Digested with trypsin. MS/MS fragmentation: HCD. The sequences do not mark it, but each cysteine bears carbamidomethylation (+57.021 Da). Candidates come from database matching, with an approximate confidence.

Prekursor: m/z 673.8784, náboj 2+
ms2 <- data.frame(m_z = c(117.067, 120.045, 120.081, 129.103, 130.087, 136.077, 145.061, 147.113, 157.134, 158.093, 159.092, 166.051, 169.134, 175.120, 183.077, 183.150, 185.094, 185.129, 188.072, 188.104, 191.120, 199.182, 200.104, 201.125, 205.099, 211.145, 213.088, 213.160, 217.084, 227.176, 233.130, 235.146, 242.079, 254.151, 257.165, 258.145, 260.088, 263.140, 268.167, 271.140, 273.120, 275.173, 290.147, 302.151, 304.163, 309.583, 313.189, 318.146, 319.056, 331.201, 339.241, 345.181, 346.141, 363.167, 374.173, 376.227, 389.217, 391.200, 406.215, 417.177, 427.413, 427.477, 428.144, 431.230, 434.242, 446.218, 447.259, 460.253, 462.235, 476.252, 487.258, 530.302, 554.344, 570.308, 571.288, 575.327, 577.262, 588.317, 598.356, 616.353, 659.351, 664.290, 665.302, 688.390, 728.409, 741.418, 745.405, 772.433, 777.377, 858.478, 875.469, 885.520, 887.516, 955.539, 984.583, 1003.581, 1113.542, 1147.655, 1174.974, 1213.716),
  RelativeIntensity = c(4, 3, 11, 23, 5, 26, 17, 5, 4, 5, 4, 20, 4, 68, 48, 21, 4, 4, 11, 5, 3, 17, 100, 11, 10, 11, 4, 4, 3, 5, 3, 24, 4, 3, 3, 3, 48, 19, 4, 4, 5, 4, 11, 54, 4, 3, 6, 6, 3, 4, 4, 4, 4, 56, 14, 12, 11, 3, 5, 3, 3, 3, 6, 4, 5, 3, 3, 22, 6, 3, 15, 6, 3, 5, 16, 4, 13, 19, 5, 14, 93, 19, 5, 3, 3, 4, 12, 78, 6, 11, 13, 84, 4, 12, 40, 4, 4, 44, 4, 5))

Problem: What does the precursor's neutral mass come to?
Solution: 1345.742 Da, from (m/z − 1.00728) × 2.

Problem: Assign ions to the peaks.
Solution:
  175.120 y1
  290.147 y2
  389.217 y3
  460.253 y4
  588.317 y5
  659.351 y6
  772.433 y7
  885.520 y8
  984.583 y9
  1147.655 y10
  200.104 b2
  363.167 b3
  462.235 b4
  575.327 b5
  887.516 b8
  158.093 y1-NH3
  273.120 y2-NH3
  570.308 y5-H2O
  571.288 y5-NH3
  183.077 b2-NH3
  346.141 b3-NH3
  434.242 a4
  157.134 int. LA-CO
  185.129 int. LA
  199.182 int. LL-CO
  213.160 int. VL
  227.176 int. LL
  235.146 int. YV-CO
  263.140 int. YV
  271.140 int. AQA
  313.189 int. LAQ
  376.227 int. YVL
  391.200 int. QYV
  136.077 imm Y

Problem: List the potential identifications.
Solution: AQYVLLAQAVDR, high, 99%

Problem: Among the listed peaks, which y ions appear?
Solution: y1, y2, y3, y4, y5, y6, y7, y8, y9 and y10.

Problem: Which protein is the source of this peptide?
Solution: Cadherin-24 (CDH24, Q86UP0), residues 113 to 124.

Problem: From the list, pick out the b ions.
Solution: b2, b3, b4, b5 and b8.